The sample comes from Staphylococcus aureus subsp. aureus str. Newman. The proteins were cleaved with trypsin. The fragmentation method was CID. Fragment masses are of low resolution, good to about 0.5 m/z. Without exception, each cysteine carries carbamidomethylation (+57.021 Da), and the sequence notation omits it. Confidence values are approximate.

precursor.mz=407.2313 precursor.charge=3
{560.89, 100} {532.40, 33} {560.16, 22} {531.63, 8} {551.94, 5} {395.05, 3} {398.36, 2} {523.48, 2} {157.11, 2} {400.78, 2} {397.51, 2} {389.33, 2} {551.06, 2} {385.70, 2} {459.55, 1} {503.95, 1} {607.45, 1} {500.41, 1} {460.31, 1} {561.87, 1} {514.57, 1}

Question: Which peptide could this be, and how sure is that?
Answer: VGGSAQINAMK[Label:13C(6)15N(2)]K[Label:13C(6)15N(2)]
Assignment confidence: 99%

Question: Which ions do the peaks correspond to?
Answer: 532.40 is y10++ | 560.89 is y11++ +G | 523.48 is y10-H2O++ | 551.94 is y11-H2O++

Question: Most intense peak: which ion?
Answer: The ion at m/z 560.89 is y11++, corresponding to the last 11 residues (GGSAQINAMKK), charge 2+.

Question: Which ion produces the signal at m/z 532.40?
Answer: The annotation at m/z 532.40 is y10++, which stands for the last 10 residues (GSAQINAMKK), charge 2+.